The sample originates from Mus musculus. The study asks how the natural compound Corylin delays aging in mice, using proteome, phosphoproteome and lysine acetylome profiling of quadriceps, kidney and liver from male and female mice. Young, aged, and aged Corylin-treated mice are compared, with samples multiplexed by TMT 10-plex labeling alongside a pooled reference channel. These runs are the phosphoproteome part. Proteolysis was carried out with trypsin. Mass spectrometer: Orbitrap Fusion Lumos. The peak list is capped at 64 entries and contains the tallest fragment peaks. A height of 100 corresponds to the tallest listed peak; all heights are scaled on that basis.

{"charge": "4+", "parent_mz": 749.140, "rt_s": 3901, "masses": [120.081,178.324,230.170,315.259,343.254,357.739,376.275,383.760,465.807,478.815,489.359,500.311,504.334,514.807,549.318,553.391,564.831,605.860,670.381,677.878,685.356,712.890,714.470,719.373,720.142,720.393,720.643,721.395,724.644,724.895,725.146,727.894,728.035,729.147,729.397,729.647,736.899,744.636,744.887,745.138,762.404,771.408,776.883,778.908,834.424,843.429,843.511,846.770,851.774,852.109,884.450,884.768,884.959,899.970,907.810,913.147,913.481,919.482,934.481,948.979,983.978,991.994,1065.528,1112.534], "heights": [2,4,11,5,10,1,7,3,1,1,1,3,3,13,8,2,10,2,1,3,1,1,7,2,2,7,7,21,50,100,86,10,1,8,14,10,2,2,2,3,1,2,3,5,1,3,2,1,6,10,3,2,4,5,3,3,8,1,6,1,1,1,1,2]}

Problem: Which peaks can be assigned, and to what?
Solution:
y1 376.275
y2 504.334
y4 714.470
y4++ 357.739
y5 843.511
y6++ 500.311
y7++ 564.831
y9++ 677.878
y10++ 721.395
y11++ 778.908
y12++ 843.429
y13++ 899.970
b1 343.254
b3 553.391
b5++ 383.760
b7++ 514.807
b10++ 719.373
b11++ 776.883
y12-H2O++ 834.424
y14-H3PO4++ 934.481
y15-H3PO4++ 991.994
y16-H3PO4++ 1065.528
b8-H3PO4++ 549.318
b9-H3PO4++ 605.860
b10-H3PO4++ 670.381
b11-H3PO4++ 727.894
b12-H3PO4++ 771.408
b15-H3PO4++ 948.979
a1 315.259
parent-H3PO4++++ 724.644
parent-H2O++++ 744.636
parent-NH3++++ 744.887
imm(F) 120.081
intact tag 230.170
parent-H3PO4++++ isotope 724.895
parent-H3PO4++++ 2nd isotope 725.146
parent-NH3++++ isotope 745.138

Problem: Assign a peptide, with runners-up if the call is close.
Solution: [TMT6plex]-LPLGRFDS[Phospho]LEDSPEEREPLQK[TMT6plex]
Estimated confidence: 0.99
Runners-up: -

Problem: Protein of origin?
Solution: Succinate dehydrogenase assembly factor 4, mitochondrial (Sdhaf4, Q8BTE0), residues 49 to 69.